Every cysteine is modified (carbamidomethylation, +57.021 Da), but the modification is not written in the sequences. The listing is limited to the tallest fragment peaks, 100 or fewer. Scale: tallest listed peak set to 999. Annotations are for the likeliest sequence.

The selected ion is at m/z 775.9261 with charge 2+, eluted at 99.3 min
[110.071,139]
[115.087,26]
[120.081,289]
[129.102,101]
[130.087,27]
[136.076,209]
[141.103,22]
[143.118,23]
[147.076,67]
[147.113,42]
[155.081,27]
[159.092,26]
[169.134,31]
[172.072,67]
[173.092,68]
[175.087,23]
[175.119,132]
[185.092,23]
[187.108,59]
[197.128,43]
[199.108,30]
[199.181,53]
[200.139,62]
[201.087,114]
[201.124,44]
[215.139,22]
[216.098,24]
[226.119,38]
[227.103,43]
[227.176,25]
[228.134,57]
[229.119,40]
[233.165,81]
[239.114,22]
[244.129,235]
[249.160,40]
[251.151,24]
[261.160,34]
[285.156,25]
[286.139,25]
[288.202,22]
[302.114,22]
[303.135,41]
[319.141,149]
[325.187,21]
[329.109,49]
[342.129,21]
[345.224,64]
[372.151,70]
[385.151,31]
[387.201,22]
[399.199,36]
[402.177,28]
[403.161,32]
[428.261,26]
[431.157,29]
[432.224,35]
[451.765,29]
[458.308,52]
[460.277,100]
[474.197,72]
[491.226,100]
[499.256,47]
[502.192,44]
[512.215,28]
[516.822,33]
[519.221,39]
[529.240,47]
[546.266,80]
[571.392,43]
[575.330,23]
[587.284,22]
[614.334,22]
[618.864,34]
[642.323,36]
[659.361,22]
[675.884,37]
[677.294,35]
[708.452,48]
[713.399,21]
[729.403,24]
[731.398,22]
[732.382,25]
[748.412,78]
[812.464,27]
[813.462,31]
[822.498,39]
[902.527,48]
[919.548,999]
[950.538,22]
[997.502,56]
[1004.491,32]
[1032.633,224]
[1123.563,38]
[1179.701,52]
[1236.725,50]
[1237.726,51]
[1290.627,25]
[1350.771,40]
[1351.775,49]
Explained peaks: 175.119 y1, 288.202 y2, 345.224 y3, 458.308 y4, 571.392 y5, 708.452 y6, 822.498 y7, 919.548 y8, 460.277 y8^2, 1032.633 y9, 516.822 y9^2, 1179.701 y10, 1236.725 y11, 618.864 y11^2, 1350.771 y12, 675.884 y12^2, 201.087 b2, 372.151 b4, 519.221 b5, 902.527 y8-NH3, 451.765 y8-NH3^2, 731.398 y13-H2O^2, 502.192 b5-NH3, 173.092 a2, 491.226 a5, 172.072 internal NG, 199.181 internal LL-CO, 227.176 internal LL, 233.165 internal FL-CO, 251.151 internal HL, 261.160 internal FL, 319.141 internal NGF, 325.187 internal LPN, 432.224 internal NGFL, 575.330 internal PNHLL, 110.071 imm. H, 120.081 imm. F, 1237.726 y11 isotope, 1351.775 y12 isotope
Potential peptides:
* AENGFLPNHLLGIR	secure
Molecular formula: C70H111N21O19 | Precursor mass error: +0.7 ppm | Share of listed intensity explained: 58% | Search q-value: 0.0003 | Protein match: Sodium/potassium-transporting ATPase subunit alpha-1 (ATP1A1, Q08DA1) | Position in protein: 872-885 | Taxon: Bos taurus | Measured neutral mass: 1549.838 Da | Cleavage: one end was not made by the enzyme | Order not fixed by the main ion series: A1-E2

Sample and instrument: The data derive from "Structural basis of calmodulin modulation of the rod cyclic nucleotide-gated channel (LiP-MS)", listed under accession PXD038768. The sample was sourced from Bos taurus. Digestion of the proteins employed trypsin. Fragmentation was carried out by HCD, with Orbitrap Exploris 480 as the instrument.